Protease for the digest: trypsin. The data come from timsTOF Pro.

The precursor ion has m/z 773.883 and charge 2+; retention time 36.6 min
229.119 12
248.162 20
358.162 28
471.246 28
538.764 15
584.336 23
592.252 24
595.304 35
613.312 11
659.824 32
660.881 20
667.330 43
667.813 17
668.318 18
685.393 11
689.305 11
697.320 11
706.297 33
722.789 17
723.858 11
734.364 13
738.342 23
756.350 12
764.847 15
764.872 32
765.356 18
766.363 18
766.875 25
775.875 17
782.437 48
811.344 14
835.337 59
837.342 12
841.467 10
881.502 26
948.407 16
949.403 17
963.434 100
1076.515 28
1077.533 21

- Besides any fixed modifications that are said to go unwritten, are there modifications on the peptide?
  Yes. To be listed: carbamidomethylation on C9.

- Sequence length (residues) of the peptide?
  It contains 12 residues.

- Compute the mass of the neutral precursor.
  Result 1545.751 Da; calc: (m/z − 1.00728) × 2.

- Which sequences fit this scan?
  {"DIELLKENC(cam)EQR": "99%"}

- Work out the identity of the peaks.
  592.252 -> y4+ | 706.297 -> y5+ | 835.337 -> y6+ | 963.434 -> y7+ | 1076.515 -> y8+ | 538.764 -> y8++ | 595.304 -> y9++ | 659.824 -> y10++ | 229.119 -> b2+ | 358.162 -> b3+ | 471.246 -> b4+ | 584.336 -> b5+ | 841.467 -> b7+ | 764.872 -> parent-H2O++

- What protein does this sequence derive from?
  Uncharacterized protein (EDS130_LOCUS961, A0A813N1X3, Adineta ricciae), residues 72 to 83; number of other genes with the same peptide: 7.

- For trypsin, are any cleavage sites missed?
  The number of missed sites is 1: after K6.